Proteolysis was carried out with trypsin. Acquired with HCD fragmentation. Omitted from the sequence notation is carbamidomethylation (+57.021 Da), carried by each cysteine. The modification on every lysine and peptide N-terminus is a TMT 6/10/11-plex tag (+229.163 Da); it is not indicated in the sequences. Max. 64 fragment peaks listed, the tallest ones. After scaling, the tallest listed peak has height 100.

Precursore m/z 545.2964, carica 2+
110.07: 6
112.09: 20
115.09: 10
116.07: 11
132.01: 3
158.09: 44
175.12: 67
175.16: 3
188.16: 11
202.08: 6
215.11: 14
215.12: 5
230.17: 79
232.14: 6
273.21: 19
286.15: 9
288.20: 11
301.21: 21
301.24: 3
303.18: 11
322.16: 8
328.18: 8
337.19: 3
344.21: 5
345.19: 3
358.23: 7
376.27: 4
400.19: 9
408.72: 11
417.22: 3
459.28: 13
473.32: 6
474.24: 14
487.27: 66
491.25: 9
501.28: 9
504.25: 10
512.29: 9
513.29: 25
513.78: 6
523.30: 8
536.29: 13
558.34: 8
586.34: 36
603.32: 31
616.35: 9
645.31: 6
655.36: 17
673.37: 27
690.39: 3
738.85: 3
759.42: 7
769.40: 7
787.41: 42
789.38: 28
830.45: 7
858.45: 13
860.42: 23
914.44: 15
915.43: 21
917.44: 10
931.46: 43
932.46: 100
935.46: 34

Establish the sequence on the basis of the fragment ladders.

For the precursor at m/z 545.2964 in charge state 2+, the neutral mass is 1088.578 Da.

y series (read from the C-terminus; start 19.018, water plus a proton):
y1 175.12: +156.10 = R
y2 232.14: +57.02 = G
y3 303.18: +71.04 = A
y4 417.22: +114.04 = N
y5 504.25: +87.03 = S
y6 603.32: +99.07 = V
y? 789.38: +186.06 = possibly W, or A + D, or E + G
What remains between the final y ion and the whole peptide (MH+)? 300.21 = A with the terminal +229.16

b ladder, starting at 1.007 for a proton, read from the N-terminus:
b1 301.21: +300.20 = A with the terminal +229.16
b2 358.23: +57.02 = G
b3 487.27: +129.04 = E
b4 586.34: +99.07 = V
b5 673.37: +87.03 = S
b6 787.41: +114.04 = N
b7 858.45: +71.04 = A
Gap from the last b ion to MH+ - H2O: 213.12 = possibly G + R, or N + V

So the match is AGEVSNAGR, and its mass works out to 1088.578 Da.

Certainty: 0.99
Explained peaks:
112.09  R-NH3 immonium
158.09  y1-NH3
175.12  y1
202.08  internal SN
215.11  y2-NH3
230.17  intact tag
232.14  y2
273.21  a1
286.15  y3-NH3
301.21  b1
303.18  y3
358.23  b2
400.19  y4-NH3
417.22  y4
459.28  a3
487.27  b3
504.25  y5
536.29  prec-H2O++
558.34  a4
586.34  b4
603.32  y6
655.36  b5-H2O
673.37  b5
759.42  a6
769.40  b6-H2O
787.41  b6
789.38  y8
830.45  a7
858.45  b7